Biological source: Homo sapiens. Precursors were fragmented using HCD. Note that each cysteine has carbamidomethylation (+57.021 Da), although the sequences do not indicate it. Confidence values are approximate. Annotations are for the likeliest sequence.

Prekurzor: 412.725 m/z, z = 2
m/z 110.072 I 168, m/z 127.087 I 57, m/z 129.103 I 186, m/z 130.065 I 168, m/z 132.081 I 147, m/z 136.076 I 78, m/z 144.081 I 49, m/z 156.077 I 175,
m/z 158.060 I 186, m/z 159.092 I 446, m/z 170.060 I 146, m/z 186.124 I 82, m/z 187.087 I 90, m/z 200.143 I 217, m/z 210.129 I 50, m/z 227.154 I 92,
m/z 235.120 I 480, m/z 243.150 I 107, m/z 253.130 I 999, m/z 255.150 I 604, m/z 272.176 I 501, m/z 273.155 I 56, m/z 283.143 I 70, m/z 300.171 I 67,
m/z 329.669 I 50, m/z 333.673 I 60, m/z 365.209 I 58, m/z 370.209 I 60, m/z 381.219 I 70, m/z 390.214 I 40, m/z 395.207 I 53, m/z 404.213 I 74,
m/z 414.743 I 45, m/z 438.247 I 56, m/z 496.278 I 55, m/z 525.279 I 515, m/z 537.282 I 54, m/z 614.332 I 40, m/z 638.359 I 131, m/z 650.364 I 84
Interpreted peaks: 156.08 -> y1 +H, 253.13 -> y2 +P, 438.25 -> y4 +GK, 525.28 -> y5 +S, 638.36 -> y6 +L, 300.17 -> b2 +WL, 235.12 -> y2-H2O, 272.18 -> a2, 404.21 -> precursor-NH3²⁺, 186.12 -> int GK, 273.16 -> int SGK, 370.21 -> int SGKP, 110.07 -> imm(H), 159.09 -> imm(W)
Interpretation: WLSGKPH
Probability correct: 0.99
Modified residues: none
Chemical formula: C39H57N11O9
Cleavages seen: 5 of 6
Source protein: Alsin (ALS2, Q96Q42)
Taxon: Homo sapiens
Residues whose order the peaks leave open: G4-K5